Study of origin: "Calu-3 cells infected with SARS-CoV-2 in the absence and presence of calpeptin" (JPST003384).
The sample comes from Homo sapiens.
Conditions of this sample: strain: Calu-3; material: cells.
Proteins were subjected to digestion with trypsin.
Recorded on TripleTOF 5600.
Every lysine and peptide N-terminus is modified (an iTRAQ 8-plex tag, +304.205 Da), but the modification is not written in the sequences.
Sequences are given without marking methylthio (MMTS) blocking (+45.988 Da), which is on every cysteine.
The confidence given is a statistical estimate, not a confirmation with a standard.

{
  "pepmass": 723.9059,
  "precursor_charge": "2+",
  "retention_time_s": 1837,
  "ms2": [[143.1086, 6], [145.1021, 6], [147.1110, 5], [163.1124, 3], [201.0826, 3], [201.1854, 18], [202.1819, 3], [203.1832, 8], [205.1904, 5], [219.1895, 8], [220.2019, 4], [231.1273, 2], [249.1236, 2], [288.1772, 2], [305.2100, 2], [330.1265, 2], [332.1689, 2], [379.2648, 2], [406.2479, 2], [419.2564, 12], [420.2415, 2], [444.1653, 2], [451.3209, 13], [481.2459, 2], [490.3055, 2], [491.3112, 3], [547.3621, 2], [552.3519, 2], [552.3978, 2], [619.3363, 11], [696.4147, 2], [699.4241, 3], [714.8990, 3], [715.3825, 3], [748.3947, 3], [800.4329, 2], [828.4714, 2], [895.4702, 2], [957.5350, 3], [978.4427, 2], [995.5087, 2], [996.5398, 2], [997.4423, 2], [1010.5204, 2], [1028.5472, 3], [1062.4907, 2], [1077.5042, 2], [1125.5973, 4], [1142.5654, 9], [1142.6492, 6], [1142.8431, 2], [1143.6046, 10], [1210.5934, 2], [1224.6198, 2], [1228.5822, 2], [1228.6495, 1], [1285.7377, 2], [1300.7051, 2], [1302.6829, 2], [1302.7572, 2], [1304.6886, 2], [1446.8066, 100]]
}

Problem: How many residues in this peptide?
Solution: It has 7 residues.

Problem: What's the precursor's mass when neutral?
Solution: By the relation M = (m/z − 1.00728) × 2, M is 1445.797 Da.

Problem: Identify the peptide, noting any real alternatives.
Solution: NAEEFTK [98%]

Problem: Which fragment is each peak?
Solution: 419.2564 is b1+; 451.3209 is y1+; 619.3363 is b3+; 699.4241 is y3+; 714.8990 is precursor-H2O++; 715.3825 is precursor-NH3++; 828.4714 is y4+; 957.5350 is y5+; 1028.5472 is y6+; 1446.8066 is precursor+